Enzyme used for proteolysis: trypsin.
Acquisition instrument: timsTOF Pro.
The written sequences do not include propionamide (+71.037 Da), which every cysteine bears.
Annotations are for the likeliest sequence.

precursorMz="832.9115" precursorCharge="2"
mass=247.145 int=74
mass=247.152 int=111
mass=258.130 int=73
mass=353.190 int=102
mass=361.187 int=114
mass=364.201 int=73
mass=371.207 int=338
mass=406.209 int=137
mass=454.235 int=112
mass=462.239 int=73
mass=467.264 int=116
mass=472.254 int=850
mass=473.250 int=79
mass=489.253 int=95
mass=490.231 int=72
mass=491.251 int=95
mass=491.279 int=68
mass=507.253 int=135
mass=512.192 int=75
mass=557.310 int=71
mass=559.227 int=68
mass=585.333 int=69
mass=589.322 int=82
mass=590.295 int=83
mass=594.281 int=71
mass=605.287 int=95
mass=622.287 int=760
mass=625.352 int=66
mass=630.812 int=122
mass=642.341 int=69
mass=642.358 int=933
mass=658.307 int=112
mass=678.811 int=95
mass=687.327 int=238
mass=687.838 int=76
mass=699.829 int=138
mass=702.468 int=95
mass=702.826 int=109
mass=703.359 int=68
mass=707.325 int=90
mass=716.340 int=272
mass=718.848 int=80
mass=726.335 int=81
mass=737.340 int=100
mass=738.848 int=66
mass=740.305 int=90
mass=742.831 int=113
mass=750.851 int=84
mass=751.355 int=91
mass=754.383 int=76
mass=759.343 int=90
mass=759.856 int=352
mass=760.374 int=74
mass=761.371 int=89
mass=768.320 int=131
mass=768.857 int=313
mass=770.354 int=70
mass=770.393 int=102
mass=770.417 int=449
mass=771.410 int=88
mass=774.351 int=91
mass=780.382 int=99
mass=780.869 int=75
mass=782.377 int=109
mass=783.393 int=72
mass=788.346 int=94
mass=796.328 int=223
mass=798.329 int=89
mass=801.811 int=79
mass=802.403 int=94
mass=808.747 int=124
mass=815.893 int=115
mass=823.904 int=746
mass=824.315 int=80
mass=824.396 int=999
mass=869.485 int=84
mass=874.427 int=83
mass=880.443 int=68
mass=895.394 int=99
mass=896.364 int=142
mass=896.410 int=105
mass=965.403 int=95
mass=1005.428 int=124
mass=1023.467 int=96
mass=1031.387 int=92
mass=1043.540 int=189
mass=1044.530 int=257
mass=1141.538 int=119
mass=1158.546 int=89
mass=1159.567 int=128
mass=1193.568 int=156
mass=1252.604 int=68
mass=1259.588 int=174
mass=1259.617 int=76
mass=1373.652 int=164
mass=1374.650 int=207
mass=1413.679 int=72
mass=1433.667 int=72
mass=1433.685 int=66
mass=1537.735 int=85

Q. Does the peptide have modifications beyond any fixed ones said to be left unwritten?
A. No, none to report.

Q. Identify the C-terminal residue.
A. Lysine, written K.

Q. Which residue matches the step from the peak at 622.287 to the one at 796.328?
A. A gap of 174.041 fits cysteine (C) with propionamide, residue mass 174.046.

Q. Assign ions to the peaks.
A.
353.19 → y3-H2O
371.21 → y3
406.21 → b3
454.24 → y4-H2O
472.25 → y4
489.25 → b4-H2O
490.23 → b4-NH3
507.25 → b4
585.33 → y5
622.29 → b5
642.36 → y6
678.81 → y12-NH3++
687.33 → y12++
707.33 → b12-H2O++
716.34 → b12++
750.85 → b13-H2O++
751.36 → b13-NH3++
759.86 → b13++
768.86 → y13++
770.42 → y7
796.33 → b6
823.90 → precursor-H2O++
824.40 → precursor-NH3++
869.49 → y8
895.39 → b7
1005.43 → b8-H2O
1023.47 → b8
1043.54 → y9
1141.54 → y10-NH3
1158.55 → y10
1193.57 → b10
1259.62 → y11
1373.65 → y12
1374.65 → y12 isotope
1413.68 → b12-H2O

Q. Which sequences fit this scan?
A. KYNTDCVQGLTHSK
Estimated confidence: very high, 99%

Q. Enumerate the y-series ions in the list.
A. y3, y4, y5, y6, y7, y8, y9, y10, y11, y12 and y13.

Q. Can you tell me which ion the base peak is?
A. At m/z 824.396: precursor-NH3++, corresponding to the whole peptide after loss of ammonia.